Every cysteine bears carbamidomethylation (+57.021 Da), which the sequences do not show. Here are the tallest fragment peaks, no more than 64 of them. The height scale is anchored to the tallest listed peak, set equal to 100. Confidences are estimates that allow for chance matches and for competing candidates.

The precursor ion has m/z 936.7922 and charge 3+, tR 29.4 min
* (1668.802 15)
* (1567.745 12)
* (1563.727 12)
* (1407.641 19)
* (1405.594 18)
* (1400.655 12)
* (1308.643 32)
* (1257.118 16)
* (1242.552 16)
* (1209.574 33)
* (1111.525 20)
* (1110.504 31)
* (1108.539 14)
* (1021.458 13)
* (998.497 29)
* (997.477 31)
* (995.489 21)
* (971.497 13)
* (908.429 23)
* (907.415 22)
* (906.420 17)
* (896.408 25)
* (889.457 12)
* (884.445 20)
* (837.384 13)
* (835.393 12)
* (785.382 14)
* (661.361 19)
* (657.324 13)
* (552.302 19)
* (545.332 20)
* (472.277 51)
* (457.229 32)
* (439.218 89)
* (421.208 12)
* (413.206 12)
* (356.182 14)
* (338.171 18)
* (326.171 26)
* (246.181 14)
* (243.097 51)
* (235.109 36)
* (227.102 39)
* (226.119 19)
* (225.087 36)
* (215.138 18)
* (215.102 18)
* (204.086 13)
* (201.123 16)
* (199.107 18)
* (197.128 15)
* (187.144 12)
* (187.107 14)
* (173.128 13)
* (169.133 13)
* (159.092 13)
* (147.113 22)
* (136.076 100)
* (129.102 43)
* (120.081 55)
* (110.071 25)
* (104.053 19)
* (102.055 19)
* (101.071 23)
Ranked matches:
- [+26.0157]-DTLTISGTPEVTCVVVDVGHDDPEVK 90%
Mods: an acetaldehyde adduct on the N-terminus | Calculated monoisotopic mass: 2807.3535 Da | Error: +0.5 ppm | Bond coverage: 15 of 25 | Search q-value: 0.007 | Residues whose order the peaks leave open: D1-T2, I5-T8, P9-V11, C13-V14, G19-D21, P23-E24
Peaks accounted for:
* 439.218 = b4-H2O
* 472.277 = y4
* 243.097 = b2
* 129.102 = y1-H2O
* 227.102 = int PE
* 225.087 = b2-H2O
* 1209.574 = y11
* 1308.643 = y12
* 457.229 = b4
* 1110.504 = y10
* 997.477 = y18 2+
* 326.171 = int PEV
* 896.408 = y8
* 110.071 = imm H
* 147.113 = y1
* 995.489 = y9
* 1111.525 = b21 2+
* 552.302 = b5-H2O
* 102.055 = imm E
* 215.138 = int TL
* 338.171 = b3-H2O
* 199.107 = int TP
* 215.102 = a2
* 201.123 = int IS
* 197.128 = int TL-H2O
* 1668.802 = y15
* 356.182 = b3
* 246.181 = y2
* 173.128 = int IS-CO
* 1567.745 = y14
* 187.144 = int TL-CO

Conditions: The proteins underwent trypsin digestion. Source instrument: Orbitrap Exploris 480.